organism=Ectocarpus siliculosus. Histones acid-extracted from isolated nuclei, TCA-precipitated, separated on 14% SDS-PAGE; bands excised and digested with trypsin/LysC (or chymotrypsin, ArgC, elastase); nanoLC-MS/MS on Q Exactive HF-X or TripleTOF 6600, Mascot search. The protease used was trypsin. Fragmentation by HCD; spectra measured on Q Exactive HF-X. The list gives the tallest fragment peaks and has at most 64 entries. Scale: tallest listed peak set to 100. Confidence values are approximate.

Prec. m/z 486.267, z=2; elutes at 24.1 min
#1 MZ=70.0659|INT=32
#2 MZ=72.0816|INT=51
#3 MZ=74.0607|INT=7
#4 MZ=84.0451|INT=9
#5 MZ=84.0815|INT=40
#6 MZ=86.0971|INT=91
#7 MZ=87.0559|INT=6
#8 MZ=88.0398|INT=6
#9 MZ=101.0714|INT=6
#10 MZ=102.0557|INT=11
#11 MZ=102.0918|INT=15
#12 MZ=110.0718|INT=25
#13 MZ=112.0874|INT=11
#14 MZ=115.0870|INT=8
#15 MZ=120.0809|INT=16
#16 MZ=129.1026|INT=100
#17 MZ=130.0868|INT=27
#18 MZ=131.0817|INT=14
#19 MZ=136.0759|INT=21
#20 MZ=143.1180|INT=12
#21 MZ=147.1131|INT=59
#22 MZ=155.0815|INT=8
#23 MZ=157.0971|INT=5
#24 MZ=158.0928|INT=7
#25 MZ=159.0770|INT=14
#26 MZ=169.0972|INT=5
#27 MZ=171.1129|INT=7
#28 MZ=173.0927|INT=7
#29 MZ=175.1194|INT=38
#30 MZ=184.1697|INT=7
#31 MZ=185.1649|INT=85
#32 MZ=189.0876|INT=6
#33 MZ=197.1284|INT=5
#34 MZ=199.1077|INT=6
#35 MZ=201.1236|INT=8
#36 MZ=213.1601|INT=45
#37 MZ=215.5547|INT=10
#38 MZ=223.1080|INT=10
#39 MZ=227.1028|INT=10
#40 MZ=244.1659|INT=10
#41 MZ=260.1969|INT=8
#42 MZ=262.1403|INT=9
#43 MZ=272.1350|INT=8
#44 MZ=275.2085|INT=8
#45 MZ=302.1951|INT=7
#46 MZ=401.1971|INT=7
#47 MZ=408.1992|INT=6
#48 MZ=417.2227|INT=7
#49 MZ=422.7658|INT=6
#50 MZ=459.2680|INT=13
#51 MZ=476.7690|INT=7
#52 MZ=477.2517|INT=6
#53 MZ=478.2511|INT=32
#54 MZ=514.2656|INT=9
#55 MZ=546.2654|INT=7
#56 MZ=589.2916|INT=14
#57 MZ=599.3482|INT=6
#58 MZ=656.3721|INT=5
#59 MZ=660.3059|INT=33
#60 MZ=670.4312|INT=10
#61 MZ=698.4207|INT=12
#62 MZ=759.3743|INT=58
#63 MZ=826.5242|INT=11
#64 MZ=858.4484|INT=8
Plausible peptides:
  IVVNEQNR | 0.99
Modifications: none
Elemental formula: C40H70N14O14
Share of listed intensity explained: 42%
Source protein: Aureochrome 1 (AUR1, D7FMH8)
Position in protein: 557-564
Protein's organism: Ectocarpus siliculosus
Neutral mass: 970.519 Da
Annotated peaks:
#1 MZ=70.0659|INT=32 = unknown
#2 MZ=72.0816|INT=51 = V immonium
#3 MZ=74.0607|INT=7 = unknown
#4 MZ=84.0451|INT=9 = E-H2O immonium
#5 MZ=84.0815|INT=40 = unknown
#6 MZ=86.0971|INT=91 = L/I immonium
#7 MZ=87.0559|INT=6 = N immonium
#8 MZ=88.0398|INT=6 = unknown
#9 MZ=101.0714|INT=6 = Q immonium
#10 MZ=102.0557|INT=11 = E immonium
#11 MZ=102.0918|INT=15 = unknown
#12 MZ=110.0718|INT=25 = unknown
#13 MZ=112.0874|INT=11 = R-NH3 immonium
#14 MZ=115.0870|INT=8 = unknown
#15 MZ=120.0809|INT=16 = unknown
#16 MZ=129.1026|INT=100 = unknown
#17 MZ=130.0868|INT=27 = unknown
#18 MZ=131.0817|INT=14 = unknown
#19 MZ=136.0759|INT=21 = unknown
#20 MZ=143.1180|INT=12 = unknown
#21 MZ=147.1131|INT=59 = unknown
#22 MZ=155.0815|INT=8 = unknown
#23 MZ=157.0971|INT=5 = unknown
#24 MZ=158.0928|INT=7 = y1-NH3+
#25 MZ=159.0770|INT=14 = unknown
#26 MZ=169.0972|INT=5 = unknown
#27 MZ=171.1129|INT=7 = unknown
#28 MZ=173.0927|INT=7 = unknown
#29 MZ=175.1194|INT=38 = y1+
#30 MZ=184.1697|INT=7 = unknown
#31 MZ=185.1649|INT=85 = a2+
#32 MZ=189.0876|INT=6 = unknown
#33 MZ=197.1284|INT=5 = unknown
#34 MZ=199.1077|INT=6 = unknown
#35 MZ=201.1236|INT=8 = unknown
#36 MZ=213.1601|INT=45 = b2+
#37 MZ=215.5547|INT=10 = unknown
#38 MZ=223.1080|INT=10 = unknown
#39 MZ=227.1028|INT=10 = unknown
#40 MZ=244.1659|INT=10 = unknown
#41 MZ=260.1969|INT=8 = unknown
#42 MZ=262.1403|INT=9 = unknown
#43 MZ=272.1350|INT=8 = y2-NH3+
#44 MZ=275.2085|INT=8 = unknown
#45 MZ=302.1951|INT=7 = unknown
#46 MZ=401.1971|INT=7 = unknown
#47 MZ=408.1992|INT=6 = unknown
#48 MZ=417.2227|INT=7 = y3+
#49 MZ=422.7658|INT=6 = unknown
#50 MZ=459.2680|INT=13 = unknown
#51 MZ=476.7690|INT=7 = unknown
#52 MZ=477.2517|INT=6 = unknown
#53 MZ=478.2511|INT=32 = unknown
#54 MZ=514.2656|INT=9 = unknown
#55 MZ=546.2654|INT=7 = y4+
#56 MZ=589.2916|INT=14 = unknown
#57 MZ=599.3482|INT=6 = unknown
#58 MZ=656.3721|INT=5 = unknown
#59 MZ=660.3059|INT=33 = y5+
#60 MZ=670.4312|INT=10 = unknown
#61 MZ=698.4207|INT=12 = unknown
#62 MZ=759.3743|INT=58 = y6+
#63 MZ=826.5242|INT=11 = unknown
#64 MZ=858.4484|INT=8 = y7+